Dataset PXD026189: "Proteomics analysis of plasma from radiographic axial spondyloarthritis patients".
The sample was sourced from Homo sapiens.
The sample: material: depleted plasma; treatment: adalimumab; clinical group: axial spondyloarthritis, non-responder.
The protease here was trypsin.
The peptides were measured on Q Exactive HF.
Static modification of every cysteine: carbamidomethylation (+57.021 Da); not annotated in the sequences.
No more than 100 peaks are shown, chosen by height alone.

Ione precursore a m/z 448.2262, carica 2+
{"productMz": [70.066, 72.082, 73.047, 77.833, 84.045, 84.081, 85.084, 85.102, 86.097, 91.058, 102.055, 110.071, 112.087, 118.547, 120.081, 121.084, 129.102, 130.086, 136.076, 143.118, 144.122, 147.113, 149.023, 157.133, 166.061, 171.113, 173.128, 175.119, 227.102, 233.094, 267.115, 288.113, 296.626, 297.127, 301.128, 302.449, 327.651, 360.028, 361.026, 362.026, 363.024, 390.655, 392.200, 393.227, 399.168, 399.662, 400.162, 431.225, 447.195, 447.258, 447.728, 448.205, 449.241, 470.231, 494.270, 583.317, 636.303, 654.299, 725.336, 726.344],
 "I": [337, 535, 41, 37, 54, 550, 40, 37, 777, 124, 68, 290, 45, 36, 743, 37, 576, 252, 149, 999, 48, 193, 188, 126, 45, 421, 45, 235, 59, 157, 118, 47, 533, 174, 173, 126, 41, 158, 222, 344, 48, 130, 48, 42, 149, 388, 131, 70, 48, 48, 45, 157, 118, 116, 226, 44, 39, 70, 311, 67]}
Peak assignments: 72.08 immonium V; 112.09 immonium R-NH3; 120.08 immonium F; 121.08 immonium F 13C; 143.12 a2; 144.12 a2 13C; 171.11 b2; 175.12 y1; 327.65 y5++; 393.23 y3; 494.27 y4; 636.30 y5-H2O; 654.30 y5; 725.34 y6; 726.34 y6 13C
Ranked matches: {"AVACTFAR": "very high, 98%"}
Mods: only the fixed ones
Precursor error: -0.4 ppm
Backbone bonds with an ion: 5 of 7
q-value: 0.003
Protein match: A disintegrin and metalloproteinase with thrombospondin motifs 13 (ADAMTS13, Q76LX8)
Residues: 319-326
Protein's organism: Homo sapiens
Precursor neutral mass: 894.438 Da
Residues the ladder does not order: A1-V2, F6-A7